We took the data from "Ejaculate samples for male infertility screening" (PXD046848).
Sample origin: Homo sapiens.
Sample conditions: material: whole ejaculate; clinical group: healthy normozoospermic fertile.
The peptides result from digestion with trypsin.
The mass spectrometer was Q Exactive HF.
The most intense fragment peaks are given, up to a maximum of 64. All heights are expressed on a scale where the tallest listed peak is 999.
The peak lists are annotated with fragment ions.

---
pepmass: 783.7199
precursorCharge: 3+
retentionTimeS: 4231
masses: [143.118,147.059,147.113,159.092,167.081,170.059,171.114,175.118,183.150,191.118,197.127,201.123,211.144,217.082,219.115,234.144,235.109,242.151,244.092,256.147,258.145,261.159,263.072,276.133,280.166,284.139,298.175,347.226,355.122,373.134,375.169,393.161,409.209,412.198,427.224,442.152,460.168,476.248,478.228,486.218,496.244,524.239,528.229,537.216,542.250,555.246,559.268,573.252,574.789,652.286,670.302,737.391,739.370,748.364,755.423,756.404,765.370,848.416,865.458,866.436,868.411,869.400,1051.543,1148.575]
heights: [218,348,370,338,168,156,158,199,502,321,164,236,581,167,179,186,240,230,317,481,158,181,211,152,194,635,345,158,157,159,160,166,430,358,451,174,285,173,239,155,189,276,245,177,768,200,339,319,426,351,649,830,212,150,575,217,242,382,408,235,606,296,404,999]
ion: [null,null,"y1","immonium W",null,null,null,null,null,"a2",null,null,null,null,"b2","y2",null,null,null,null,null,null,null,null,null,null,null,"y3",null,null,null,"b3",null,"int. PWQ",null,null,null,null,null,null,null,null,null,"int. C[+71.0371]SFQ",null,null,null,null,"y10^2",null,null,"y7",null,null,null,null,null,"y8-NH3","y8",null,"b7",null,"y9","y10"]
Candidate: AFC[+71.0371]SFQIYAVPWQGTMTLSK (0.90)
Calculated monoisotopic mass: 2348.1333 Da
Explained intensity: 32%
Cleavages seen: 10 of 19
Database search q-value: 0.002
From protein: Cystatin-C (CST3, P01034)
Residues: 121-140
Residues the ladder does not order: A1-F2, S4-I7, Y8-V10, G14-T17